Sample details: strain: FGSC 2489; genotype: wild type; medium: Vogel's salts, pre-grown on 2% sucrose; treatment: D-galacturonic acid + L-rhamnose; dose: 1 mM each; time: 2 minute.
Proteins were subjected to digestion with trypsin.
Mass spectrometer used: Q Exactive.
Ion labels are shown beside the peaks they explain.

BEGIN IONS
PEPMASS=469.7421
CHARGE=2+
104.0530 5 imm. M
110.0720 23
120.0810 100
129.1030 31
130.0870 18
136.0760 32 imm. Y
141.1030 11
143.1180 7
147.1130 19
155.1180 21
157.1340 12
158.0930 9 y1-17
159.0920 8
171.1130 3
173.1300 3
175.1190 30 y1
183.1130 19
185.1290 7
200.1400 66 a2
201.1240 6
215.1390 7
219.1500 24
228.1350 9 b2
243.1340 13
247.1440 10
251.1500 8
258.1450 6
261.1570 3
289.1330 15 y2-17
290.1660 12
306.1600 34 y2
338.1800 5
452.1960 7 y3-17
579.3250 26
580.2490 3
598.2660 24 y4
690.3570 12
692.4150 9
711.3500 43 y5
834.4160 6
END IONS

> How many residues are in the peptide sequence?
Its length is 7 residues.

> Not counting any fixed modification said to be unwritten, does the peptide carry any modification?
No modification to report.

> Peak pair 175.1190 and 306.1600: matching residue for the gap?
Here the gap is 131.0410, a match for methionine (M) with its residue mass of 131.0405.

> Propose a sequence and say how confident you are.
NIIEYMR 95%